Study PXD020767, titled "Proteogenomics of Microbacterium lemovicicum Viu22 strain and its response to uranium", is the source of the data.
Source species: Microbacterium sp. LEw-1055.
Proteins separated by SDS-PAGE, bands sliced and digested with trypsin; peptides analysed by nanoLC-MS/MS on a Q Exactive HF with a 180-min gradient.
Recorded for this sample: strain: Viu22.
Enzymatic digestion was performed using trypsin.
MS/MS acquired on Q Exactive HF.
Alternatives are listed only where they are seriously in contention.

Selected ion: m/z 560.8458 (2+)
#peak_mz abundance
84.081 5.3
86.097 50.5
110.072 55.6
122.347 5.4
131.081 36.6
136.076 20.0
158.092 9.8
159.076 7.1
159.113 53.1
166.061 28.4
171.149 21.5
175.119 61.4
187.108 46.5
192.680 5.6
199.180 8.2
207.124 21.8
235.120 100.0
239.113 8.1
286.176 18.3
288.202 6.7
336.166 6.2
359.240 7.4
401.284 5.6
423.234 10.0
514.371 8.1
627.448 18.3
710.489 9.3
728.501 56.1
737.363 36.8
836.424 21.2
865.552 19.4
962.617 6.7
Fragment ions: 235.12 [PH internal]; 175.12 [y1]; 728.50 [y6]; 110.07 [immonium H]; 86.10 [immonium L/I]; 131.08 [a2]; 207.12 [PH-CO internal]; 865.55 [y7]; 627.45 [y5]; 158.09 [y1-NH3]; 710.49 [y6-H2O]; 514.37 [y4]; 239.11 [HT internal]; 159.08 [b2]; 288.20 [y2]; 962.62 [y8]; 336.17 [PHT internal]; 401.28 [y3]
Leading candidate: SAPHTLILLR, almost certain
Chemical formula: C51H89N15O13 | Mass error: +0.6 ppm | Share of listed intensity explained: 63% | Bond coverage: 8 of 9 | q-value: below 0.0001 | Precursor neutral mass: 1119.677 Da | Order not shown by the fragments: S1-A2